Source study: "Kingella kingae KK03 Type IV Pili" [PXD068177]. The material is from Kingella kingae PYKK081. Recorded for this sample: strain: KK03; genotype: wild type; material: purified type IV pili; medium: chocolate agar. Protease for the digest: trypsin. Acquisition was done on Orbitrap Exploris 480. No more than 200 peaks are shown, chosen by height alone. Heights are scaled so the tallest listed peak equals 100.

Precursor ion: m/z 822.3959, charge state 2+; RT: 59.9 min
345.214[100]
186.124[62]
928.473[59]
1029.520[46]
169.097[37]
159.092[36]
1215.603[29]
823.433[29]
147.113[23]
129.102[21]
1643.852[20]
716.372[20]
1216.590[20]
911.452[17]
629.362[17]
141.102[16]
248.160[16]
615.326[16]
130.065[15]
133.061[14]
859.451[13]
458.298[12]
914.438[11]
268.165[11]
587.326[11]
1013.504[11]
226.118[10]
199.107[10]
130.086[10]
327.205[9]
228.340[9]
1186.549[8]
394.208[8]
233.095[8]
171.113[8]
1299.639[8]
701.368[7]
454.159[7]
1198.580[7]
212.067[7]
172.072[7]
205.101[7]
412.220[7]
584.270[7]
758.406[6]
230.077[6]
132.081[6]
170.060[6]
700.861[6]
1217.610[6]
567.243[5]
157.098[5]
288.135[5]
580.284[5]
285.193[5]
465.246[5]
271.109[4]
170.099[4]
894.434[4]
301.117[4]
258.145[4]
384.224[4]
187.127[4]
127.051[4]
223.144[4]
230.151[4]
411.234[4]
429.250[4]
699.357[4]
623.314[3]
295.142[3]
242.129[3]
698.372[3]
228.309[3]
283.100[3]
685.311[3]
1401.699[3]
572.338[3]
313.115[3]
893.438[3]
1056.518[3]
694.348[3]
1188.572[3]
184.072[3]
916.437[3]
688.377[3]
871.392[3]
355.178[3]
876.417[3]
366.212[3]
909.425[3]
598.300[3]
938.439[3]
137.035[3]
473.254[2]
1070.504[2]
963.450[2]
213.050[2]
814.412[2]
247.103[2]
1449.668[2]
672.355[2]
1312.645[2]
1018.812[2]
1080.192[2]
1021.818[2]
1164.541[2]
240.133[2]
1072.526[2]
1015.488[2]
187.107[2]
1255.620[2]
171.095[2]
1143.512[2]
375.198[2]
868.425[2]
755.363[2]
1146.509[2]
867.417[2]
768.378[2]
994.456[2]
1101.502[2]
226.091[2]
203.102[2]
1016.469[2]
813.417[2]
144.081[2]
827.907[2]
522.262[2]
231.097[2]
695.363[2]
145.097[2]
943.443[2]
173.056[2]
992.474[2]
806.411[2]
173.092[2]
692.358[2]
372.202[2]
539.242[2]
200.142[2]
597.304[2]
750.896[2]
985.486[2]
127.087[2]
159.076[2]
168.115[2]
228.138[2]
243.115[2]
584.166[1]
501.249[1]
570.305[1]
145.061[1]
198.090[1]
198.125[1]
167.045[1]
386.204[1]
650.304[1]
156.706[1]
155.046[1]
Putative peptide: TMVNGQVGYTQFGNK
Reliability: 90%
Lower-ranked matches: none in contention
PTMs: none; Calculated mass: 1642.7773 Da; Mass error: -0.1 ppm; Matched intensity: 9%; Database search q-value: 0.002; From protein: Porin (porB_1, A0AAX2J0H0); Protein positions: 319-333; Residues the ladder does not order: T1-M2, V3-N4, G5-Q6, G8-Y9, T10-Q11, F12-N14
Peak assignments: 129.102 y1-H2O, 130.086 y1-NH3, 147.113 y1, 205.101 a2, 233.095 b2, 465.246 y4, 694.348 y6, 914.438 y8, 1013.504 y9, 1198.580 y11